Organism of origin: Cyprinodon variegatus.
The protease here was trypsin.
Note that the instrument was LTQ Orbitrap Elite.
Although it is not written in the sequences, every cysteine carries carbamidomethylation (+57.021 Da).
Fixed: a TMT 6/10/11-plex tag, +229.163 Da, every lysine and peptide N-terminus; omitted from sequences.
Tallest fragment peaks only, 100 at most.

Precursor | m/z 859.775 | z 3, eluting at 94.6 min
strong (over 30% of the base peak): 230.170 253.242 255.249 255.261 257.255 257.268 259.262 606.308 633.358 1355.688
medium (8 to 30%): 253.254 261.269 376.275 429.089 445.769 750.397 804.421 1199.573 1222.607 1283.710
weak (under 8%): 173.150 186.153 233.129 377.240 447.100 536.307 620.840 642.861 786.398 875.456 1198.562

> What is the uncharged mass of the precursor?
Result 2576.303 Da; calc: (m/z − 1.00728) × 3.

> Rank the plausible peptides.
FNDYKNDPYSAGNPCK
Match confidence: confident

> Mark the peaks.
230.170 whole tag, 376.275 y1, 377.240 b1, 536.307 y2, 606.308 b3, 620.840 b6 2+, 633.358 y3, 750.397 internal-NDYK, 804.421 y5, 875.456 y6, 1222.607 y9, 1355.688 b7

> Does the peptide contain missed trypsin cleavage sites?
1, located after K5.